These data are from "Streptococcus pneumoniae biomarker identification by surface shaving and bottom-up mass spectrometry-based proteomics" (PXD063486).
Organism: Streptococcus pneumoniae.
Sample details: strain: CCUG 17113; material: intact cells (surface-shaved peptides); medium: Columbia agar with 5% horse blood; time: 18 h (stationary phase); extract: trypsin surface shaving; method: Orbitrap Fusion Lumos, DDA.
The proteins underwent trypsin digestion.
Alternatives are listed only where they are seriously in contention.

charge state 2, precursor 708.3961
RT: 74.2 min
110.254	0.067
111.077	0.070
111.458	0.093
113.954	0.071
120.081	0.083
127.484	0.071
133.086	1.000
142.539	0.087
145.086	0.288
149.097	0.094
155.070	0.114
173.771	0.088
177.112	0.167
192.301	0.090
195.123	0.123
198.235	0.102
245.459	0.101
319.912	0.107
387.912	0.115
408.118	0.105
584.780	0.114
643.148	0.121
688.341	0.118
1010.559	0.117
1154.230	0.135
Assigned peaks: no ion series assigned
Proposed peptide: unknown